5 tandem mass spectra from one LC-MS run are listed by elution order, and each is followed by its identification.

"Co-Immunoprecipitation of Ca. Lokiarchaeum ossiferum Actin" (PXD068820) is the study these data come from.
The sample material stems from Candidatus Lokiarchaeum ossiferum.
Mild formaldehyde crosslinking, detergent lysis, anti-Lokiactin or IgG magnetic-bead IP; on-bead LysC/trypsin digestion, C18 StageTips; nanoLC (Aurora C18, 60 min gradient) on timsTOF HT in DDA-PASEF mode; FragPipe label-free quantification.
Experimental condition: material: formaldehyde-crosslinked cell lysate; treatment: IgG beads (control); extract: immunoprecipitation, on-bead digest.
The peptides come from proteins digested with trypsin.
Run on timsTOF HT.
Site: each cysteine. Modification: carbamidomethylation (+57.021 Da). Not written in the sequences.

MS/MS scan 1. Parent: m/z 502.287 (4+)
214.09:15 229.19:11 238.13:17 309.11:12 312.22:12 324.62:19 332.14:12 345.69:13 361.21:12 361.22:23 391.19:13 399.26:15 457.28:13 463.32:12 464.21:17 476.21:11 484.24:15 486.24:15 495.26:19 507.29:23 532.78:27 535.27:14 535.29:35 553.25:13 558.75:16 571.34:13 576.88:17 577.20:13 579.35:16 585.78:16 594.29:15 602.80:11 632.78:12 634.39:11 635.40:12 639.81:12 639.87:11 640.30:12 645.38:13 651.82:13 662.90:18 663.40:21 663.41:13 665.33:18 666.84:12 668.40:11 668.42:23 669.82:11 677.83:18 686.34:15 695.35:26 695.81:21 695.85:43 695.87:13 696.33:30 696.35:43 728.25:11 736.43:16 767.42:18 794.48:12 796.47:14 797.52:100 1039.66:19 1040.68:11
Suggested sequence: KSGYVFGDINKPLLLSVR
Probability: 0.90
Modifications: none
Elemental formula: C93H152N24O25
Explained intensity: 31%
Cleavages seen: 8 of 17
Fragment ions: [(361.22, "y3 +SVR"), (797.52, "y7"), (399.26, "y7²⁺"), (463.32, "y8²⁺ +K"), (1039.66, "y9 +N"), (576.88, "y10²⁺ +I"), (634.39, "y11²⁺ +D"), (662.90, "y12²⁺ +G"), (736.43, "y13²⁺ +F"), (535.29, "b5"), (484.24, "b9²⁺"), (457.28, "y4-NH3"), (665.33, "b6-NH3"), (507.29, "a5"), (663.40, "y12²⁺ 13C")]

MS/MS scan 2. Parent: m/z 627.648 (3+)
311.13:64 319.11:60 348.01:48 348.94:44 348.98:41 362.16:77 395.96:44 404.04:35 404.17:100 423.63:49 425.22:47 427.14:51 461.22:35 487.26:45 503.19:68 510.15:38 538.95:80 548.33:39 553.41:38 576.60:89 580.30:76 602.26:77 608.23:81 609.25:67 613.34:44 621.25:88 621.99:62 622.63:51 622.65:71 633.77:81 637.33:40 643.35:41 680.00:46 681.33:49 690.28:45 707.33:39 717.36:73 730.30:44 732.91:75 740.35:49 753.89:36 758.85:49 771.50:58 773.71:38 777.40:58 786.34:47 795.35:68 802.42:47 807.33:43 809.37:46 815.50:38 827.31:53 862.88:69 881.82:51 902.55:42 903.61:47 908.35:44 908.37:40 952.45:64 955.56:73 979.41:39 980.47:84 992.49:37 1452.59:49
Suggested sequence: KIVIVDFSATWCGPCK
Probability: 0.90
Modifications: only the fixed ones
Elemental formula: C85H133N21O23S2
Explained intensity: 17%
Cleavages seen: 7 of 15
Fragment ions: [(461.22, "y4"), (621.25, "y5 +C"), (311.13, "y5²⁺"), (807.33, "y6 +W"), (404.17, "y6²⁺"), (908.37, "y7 +T"), (979.41, "y8 +A"), (553.41, "b5"), (815.50, "b7 +DF"), (902.55, "b8 +S"), (955.56, "b9-H2O")]

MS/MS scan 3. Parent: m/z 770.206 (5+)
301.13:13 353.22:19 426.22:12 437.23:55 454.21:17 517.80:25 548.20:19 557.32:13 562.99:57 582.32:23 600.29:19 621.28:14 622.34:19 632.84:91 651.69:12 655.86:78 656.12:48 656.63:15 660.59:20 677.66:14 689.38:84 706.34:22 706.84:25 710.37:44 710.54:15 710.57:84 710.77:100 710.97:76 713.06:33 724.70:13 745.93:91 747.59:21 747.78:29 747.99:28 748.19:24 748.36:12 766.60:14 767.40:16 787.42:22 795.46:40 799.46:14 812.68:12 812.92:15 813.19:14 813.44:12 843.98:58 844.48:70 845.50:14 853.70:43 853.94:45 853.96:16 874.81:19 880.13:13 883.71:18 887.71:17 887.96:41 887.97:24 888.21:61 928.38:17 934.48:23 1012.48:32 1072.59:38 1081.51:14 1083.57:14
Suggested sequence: IWHYTFYTDLRVDPSEHPVLLTEAPLNPRPNR
Probability: 0.90
Modifications: none
Elemental formula: C177H264N48O49
Explained intensity: 36%
Cleavages seen: 12 of 31
Fragment ions: [(517.80, "y9²⁺"), (582.32, "y10²⁺ +E"), (632.84, "y11²⁺ +T"), (689.38, "y12²⁺ +L"), (745.93, "y13²⁺ +L"), (795.46, "y14²⁺ +V"), (843.98, "y15²⁺ +P"), (562.99, "y15³⁺"), (651.69, "y17³⁺ +EH"), (713.06, "y19³⁺ +PS"), (437.23, "b3 +IWH"), (600.29, "b4 +Y"), (1012.48, "b16²⁺"), (622.34, "y5-NH3"), (766.60, "prec-H2O⁵⁺"), (844.48, "y15²⁺ 13C")]

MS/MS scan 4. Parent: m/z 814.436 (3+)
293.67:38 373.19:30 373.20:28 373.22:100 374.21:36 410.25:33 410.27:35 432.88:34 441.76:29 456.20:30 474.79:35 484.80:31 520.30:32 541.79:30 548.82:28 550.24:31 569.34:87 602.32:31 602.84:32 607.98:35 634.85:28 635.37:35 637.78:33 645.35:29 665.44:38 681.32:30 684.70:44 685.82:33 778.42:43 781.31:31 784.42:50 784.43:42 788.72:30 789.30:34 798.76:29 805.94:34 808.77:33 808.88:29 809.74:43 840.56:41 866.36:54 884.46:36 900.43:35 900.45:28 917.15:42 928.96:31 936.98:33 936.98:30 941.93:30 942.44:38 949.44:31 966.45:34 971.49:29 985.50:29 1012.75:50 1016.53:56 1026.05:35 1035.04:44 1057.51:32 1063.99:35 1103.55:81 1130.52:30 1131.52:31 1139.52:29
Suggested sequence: AGKPVIVATQMLESMTTNPVPTR
Probability: 0.90
Modifications: none
Elemental formula: C105H181N29O33S2
Explained intensity: 29%
Cleavages seen: 8 of 22
Fragment ions: [(373.22, "y3 +PTR"), (569.34, "y5 +PV"), (784.43, "y7 +TN"), (1016.53, "y9 +MT"), (1103.55, "y10 +S"), (665.44, "b7"), (548.82, "b11²⁺"), (936.98, "b18²⁺"), (985.50, "b19²⁺ +P"), (1035.04, "b20²⁺ +V"), (410.25, "b9-H2O²⁺"), (474.79, "b10-NH3²⁺"), (1026.05, "b20-H2O²⁺"), (808.77, "prec-NH3³⁺"), (373.19, "int QML")]

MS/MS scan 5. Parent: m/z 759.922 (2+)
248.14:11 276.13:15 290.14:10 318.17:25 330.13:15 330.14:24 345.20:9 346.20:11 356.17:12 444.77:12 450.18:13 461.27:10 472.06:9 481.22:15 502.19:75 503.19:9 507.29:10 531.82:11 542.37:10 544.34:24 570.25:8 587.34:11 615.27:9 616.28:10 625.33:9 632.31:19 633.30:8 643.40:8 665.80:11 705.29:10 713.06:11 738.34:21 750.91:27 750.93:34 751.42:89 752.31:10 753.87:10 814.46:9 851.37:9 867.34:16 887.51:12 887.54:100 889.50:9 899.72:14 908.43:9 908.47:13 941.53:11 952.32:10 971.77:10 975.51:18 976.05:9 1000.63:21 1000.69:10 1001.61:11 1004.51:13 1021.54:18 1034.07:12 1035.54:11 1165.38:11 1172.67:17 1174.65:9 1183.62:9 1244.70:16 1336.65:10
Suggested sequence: QFAGDIPFVLIGNK
Probability: 0.90
Modifications: none
Elemental formula: C72H111N17O19
Explained intensity: 43%
Cleavages seen: 6 of 13
Fragment ions: [(318.17, "y3 +GNK"), (544.34, "y5 +LI"), (643.40, "y6 +V"), (887.54, "y8 +PF"), (1000.63, "y9 +I"), (1172.67, "y11 +GD"), (632.31, "b6"), (330.14, "b3-NH3"), (502.19, "b5-NH3"), (615.27, "b6-NH3"), (248.14, "a2"), (750.91, "prec-H2O²⁺"), (751.42, "prec-NH3²⁺")]